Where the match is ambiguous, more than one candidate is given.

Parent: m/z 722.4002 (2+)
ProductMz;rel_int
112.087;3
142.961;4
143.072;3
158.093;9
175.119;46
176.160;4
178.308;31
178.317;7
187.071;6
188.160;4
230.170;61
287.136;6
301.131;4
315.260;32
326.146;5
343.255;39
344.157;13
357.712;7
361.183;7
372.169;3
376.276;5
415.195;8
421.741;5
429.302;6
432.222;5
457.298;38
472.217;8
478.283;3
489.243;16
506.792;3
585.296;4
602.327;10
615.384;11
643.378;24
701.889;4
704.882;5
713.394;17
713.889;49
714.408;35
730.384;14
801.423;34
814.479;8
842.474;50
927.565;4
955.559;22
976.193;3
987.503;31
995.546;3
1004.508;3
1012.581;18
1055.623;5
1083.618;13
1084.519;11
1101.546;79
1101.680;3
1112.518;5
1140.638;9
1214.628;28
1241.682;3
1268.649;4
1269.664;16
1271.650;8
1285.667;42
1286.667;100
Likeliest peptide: [+229.1629]-LNWAQLGAGER
Match confidence: 0.99
Other possibilities: none
Elemental formula: C61[13C]4H103N18[15N]O18
Calculated mass: 1442.7833 Da
Backbone bonds with an ion: 10 of 10
Neutral mass: 1442.786 Da
Peak labels: R-NH3 immonium (112.087); y1-NH3 (158.093); y1 (175.119); int GE (187.071); whole tag (230.170); y2-NH3 (287.136); int NW (301.131); a1 (315.260); b1 (343.255); y3-NH3 (344.157); y3 (361.183); int NWA (372.169); y4-NH3 (415.195); a2 (429.302); y4 (432.222); b2 (457.298); y5-NH3 (472.217); y5 (489.243); y6-NH3 (585.296); y6 (602.327); a3 (615.384); b3 (643.378); p-H2O++ (713.394); p-NH3++ (713.889); b4 (714.408); y7 (730.384); y8 (801.423); a5 (814.479); b5 (842.474); a6 (927.565); b6 (955.559); y9 (987.503); b7-NH3 (995.546); b7 (1012.581); a8 (1055.623); b8 (1083.618); y10-NH3 (1084.519); y10 (1101.546); b9 (1140.638)

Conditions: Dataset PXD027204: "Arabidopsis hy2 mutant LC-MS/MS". Source organism: Arabidopsis thaliana. Sample conditions: strain: Col-4; material: seedlings; genotype: wild type; medium: half-strength Murashige and Skoog, 1% sucrose, agar; fraction: 5. The protease here was trypsin. The instrument in this experiment was Orbitrap Fusion Lumos; ions were fragmented by HCD.